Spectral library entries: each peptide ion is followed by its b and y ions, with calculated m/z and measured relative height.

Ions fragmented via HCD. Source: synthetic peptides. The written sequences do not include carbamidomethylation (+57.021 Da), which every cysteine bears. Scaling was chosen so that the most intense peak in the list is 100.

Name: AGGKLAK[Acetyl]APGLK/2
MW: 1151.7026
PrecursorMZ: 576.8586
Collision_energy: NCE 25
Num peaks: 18
147.113 48 y1
260.197 43 y2
314.182 39 b4
414.271 63 y4
427.266 46 b5
447.264 23 b10^2+
484.319 6 y9^2+
485.308 35 y5
498.303 28 b6
503.806 7 b11^2+
512.829 34 y10^2+
541.340 17 y11^2+
655.414 38 y6
668.409 32 b7
726.451 90 y7
739.446 53 b8
839.535 100 y8
1006.604 20 b11

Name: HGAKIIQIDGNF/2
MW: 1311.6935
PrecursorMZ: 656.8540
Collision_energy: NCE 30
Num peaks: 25
166.086 25 y1
195.088 31 b2
266.125 17 b3
280.129 31 y2
310.698 3 b6^2+
337.151 12 y3
374.727 25 b7^2+
394.220 23 b4
431.269 42 b8^2+
452.178 10 y4
488.782 100 b9^2+
507.304 28 b5
517.293 25 b10^2+
565.262 11 y5
574.315 71 b11^2+
620.388 72 b6
693.320 10 y6
748.446 65 b7
861.531 51 b8
976.557 27 b9
1033.579 22 b10
1047.583 4 y9
1118.620 5 y10
1147.622 8 b11
1175.642 15 y11

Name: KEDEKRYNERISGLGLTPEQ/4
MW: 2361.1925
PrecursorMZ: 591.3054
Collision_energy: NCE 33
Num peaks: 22
147.076 100 y1
258.145 1 b2
276.119 5 y2
373.172 41 y3
474.219 2 y4
502.214 1 b4
573.632 1 b14^3+
587.304 4 y5
592.639 24 b15^3+
621.002 15 y16^3+
630.334 20 b16^3+
650.349 2 y12^2+
664.017 21 y17^3+
696.367 3 b18^3+
739.382 2 b19^3+
803.403 1 b13^2+
859.945 4 b14^2+
866.952 3 y15^2+
888.455 47 b15^2+
931.000 22 y16^2+
944.997 34 b16^2+
995.521 12 y17^2+

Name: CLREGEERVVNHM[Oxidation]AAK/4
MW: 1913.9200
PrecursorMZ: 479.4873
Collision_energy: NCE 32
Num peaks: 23
147.113 18 y1
218.150 8 y2
287.144 6 y5^2+
289.187 13 y3
344.166 2 y6^2+
390.873 6 y10^3+
436.222 13 y4
448.223 4 b11^3+
452.894 2 y12^3+
493.909 21 b12^3+
515.740 8 b8^2+
542.921 17 b13^3+
559.266 1 b4
565.275 2 b9^2+
566.600 12 b14^3+
573.281 4 y5
585.637 2 y15^3+
590.279 3 b15^3+
614.809 10 b10^2+
650.327 6 y11^2+
671.830 100 b11^2+
740.360 21 b12^2+
745.330 17 b6

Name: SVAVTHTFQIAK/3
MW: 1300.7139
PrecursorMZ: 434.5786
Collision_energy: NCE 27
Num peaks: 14
147.113 14 y1
187.108 32 b2
218.150 13 y2
258.145 3 b3
331.234 3 y3
422.737 15 y7^2+
473.261 35 y8^2+
522.795 11 y9^2+
558.314 100 y10^2+
606.361 8 y5
607.848 4 y11^2+
707.409 21 y6
844.468 9 y7
945.515 12 y8

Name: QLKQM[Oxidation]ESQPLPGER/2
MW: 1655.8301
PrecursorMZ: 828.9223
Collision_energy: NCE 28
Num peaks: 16
175.119 15 y1
242.150 17 b2
361.183 7 y3
370.245 6 b3
458.236 100 y4
498.303 8 b4
668.373 81 y6
708.351 54 y12^2+
764.893 7 y13^2+
796.431 14 y7
883.463 22 y8
989.472 9 b8
1012.506 17 y9
1159.541 11 y10
1199.609 14 b10
1287.600 23 y11

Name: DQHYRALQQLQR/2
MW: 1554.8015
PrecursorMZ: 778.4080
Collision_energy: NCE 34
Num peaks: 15
175.119 70 y1
244.093 6 b2
303.178 9 y2
381.152 35 b3
386.180 6 b6^2+
416.262 9 y3
506.752 10 b8^2+
544.215 5 b4
544.320 7 y4
570.781 10 b9^2+
656.865 9 y10^2+
672.379 10 y5
700.316 9 b5
720.895 100 y11^2+
785.463 10 y6

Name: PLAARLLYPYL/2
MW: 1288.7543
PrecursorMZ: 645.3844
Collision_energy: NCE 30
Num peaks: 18
132.102 14 y1
211.144 12 b2
282.181 3 b3
295.165 11 y2
368.247 8 b7^2+
392.218 48 y3
449.779 25 b8^2+
498.305 34 b9^2+
509.319 4 b5
555.281 11 y4
579.837 2 b10^2+
622.404 4 b6
735.488 27 b7
898.551 100 b8
1008.588 4 y8
1079.625 22 y9
1158.667 5 b10
1192.709 8 y10

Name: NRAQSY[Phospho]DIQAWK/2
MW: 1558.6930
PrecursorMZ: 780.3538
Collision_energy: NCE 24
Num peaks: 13
147.113 49 y1
333.192 69 y2
404.229 42 y3
578.743 40 b9^2+
614.261 55 b10^2+
645.372 48 y5
707.301 24 b11^2+
915.336 63 b7
1028.420 35 b8
1156.478 54 b9
1227.515 100 b10
1289.556 13 y10
1413.595 38 b11

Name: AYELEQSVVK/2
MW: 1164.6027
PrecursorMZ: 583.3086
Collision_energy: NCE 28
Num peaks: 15
147.113 10 y1
235.108 66 b2
246.181 10 y2
345.250 4 y3
364.150 31 b3
432.282 12 y4
466.258 2 y8^2+
477.234 4 b4
547.790 6 y9^2+
560.340 19 y5
606.277 2 b5
689.383 49 y6
802.467 74 y7
931.509 100 y8
1094.573 2 y9

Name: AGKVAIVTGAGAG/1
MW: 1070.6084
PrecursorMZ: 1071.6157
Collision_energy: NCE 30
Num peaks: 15
257.161 17 b3
332.156 4 y5
356.229 41 b4
427.266 62 b5
433.204 10 y6
532.273 8 y7
540.350 100 b6
639.419 70 b7
645.357 4 y8
740.466 31 b8
797.488 19 b9
868.525 33 b10
925.547 15 b11
943.557 4 y11
996.584 18 b12

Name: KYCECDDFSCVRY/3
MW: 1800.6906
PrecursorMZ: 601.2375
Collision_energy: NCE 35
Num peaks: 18
182.081 61 y1
291.123 1 b4^2+
292.166 6 b2
299.144 4 y4^2+
338.182 24 y2
342.660 4 y5^2+
437.251 29 y3
452.196 13 b3
581.239 15 b4
597.281 55 y4
684.313 100 y5
741.269 5 b5
831.382 23 y6
856.296 11 b6
946.409 8 y7
971.323 38 b7
1061.436 3 y8
1118.392 3 b8

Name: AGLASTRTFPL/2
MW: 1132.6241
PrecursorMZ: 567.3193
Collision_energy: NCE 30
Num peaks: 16
129.066 2 b2
229.155 100 y2
242.150 37 b3
313.187 8 b4
376.223 6 y3
400.219 1 b5
501.772 2 b10^2+
633.372 6 y5
657.368 3 b7
734.420 16 y6
758.416 11 b8
821.452 62 y7
892.489 61 y8
905.484 65 b9
1005.573 4 y9
1062.594 2 y10

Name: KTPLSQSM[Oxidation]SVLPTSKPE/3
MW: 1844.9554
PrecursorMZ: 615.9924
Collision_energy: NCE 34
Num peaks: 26
148.060 44 y1
187.108 4 y3^2+
230.150 16 b2
245.113 33 y2
329.674 73 y6^2+
373.208 9 y3
386.216 7 y7^2+
440.287 9 b4
445.226 7 b8^2+
460.240 13 y4
488.742 7 b9^2+
527.319 24 b5
538.276 2 b10^2+
561.288 20 y5
594.818 2 b11^2+
655.377 5 b6
658.341 100 y6
660.329 5 y12^2+
742.409 7 b7
771.425 20 y7
859.438 5 y16^2+
889.445 7 b8
957.525 4 y9
976.477 18 b9
1075.545 16 b10
1188.629 4 b11